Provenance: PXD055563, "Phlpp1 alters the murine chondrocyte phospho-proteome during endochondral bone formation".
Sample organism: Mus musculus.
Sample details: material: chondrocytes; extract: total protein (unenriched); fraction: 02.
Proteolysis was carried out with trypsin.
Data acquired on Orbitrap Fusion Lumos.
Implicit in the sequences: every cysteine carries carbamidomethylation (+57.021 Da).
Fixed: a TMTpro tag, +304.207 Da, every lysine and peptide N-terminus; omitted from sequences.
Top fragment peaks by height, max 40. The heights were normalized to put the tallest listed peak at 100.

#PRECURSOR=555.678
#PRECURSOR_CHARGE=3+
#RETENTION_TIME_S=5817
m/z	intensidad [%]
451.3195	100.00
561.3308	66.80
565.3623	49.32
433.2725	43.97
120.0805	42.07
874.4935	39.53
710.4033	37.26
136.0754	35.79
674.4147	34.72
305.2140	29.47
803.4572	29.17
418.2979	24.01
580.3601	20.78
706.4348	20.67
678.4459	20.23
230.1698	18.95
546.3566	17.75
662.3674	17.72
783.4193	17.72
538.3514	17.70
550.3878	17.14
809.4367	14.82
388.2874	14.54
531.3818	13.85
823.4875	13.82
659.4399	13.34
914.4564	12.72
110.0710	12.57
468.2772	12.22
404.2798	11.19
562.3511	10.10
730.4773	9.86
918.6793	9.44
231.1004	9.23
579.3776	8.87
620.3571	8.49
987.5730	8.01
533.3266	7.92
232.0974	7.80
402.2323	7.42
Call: QQLEALLNK (confident)
Mods: only the fixed ones
Monoisotopic mass: 1664.0118 Da
Explained intensity: 46%
Source protein: N-alpha-acetyltransferase 38, NatC auxiliary subunit (Naa38, Q9D2U5)
Peak identities:
451.32: y1
565.36: y2
678.45: y3
433.27: b1
561.33: b2
674.41: b3
803.46: b4
874.49: b5
987.57: b6
305.21: cleaved tag